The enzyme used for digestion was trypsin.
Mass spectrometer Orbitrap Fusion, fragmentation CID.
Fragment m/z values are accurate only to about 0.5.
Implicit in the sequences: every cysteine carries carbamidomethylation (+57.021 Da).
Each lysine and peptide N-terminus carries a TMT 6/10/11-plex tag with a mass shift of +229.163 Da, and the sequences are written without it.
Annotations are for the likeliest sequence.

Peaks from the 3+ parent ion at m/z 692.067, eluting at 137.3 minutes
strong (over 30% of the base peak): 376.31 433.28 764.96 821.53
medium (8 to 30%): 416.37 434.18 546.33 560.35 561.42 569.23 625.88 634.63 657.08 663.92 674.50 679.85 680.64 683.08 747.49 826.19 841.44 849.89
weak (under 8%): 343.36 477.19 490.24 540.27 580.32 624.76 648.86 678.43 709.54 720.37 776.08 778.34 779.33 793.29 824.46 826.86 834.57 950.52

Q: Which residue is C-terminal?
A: Lysine, symbol K.

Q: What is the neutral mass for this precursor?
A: Multiplying (m/z − 1.00728) by 3 gives a neutral mass of 2073.179 Da.

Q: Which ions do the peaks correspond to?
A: 376.31 is y(1), 433.28 is y(2), 546.33 is y(3), 709.54 is y(4), 824.46 is y(5), 569.23 is b(9)^2, 625.88 is b(10)^2, 764.96 is b(12)^2, 821.53 is b(13)^2, 849.89 is b(14)^2, 560.35 is b(9)-H2O^2, 674.50 is b(11)-H2O^2, 841.44 is b(14)-H2O^2 or b(14)-NH3^2, 434.18 is y(2) isotope

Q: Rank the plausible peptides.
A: SVPPSEPTLLDYLGK
ID confidence: secure

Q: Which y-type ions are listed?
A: y1, y2, y3, y4 and y5.

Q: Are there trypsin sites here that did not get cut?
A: There are none.

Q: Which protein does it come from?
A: GTP-eEF1A C-terminal domain-containing protein (PAPYR_13541, A0ABQ8UFR9), residues 289 to 303.

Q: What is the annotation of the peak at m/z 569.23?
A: The ion observed at m/z 569.23 is b(9)^2. It represents the first 9 residues (SVPPSEPTL), charge 2+.